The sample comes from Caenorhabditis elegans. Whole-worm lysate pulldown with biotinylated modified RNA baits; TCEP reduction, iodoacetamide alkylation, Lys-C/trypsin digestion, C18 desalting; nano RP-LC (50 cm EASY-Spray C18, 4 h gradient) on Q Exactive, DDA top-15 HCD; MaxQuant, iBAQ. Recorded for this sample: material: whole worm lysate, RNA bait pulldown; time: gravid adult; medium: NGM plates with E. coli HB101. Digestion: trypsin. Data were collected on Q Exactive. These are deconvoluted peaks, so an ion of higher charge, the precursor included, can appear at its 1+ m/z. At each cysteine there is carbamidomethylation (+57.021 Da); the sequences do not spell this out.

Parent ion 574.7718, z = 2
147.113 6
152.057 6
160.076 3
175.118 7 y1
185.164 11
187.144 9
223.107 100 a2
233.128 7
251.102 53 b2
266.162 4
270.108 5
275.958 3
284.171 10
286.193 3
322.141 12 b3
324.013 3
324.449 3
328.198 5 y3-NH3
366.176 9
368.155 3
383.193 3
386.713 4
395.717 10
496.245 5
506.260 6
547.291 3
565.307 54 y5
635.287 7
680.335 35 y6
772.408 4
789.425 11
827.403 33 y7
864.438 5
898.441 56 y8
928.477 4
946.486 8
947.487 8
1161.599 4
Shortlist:
1. SYAFDGYLGR (prob. 99%)
Mods: none | Elemental formula: C53H73N13O16 | Calculated monoisotopic mass: 1147.5298 Da | Precursor error: -0.7 ppm | Backbone bonds with an ion: 5 of 9 | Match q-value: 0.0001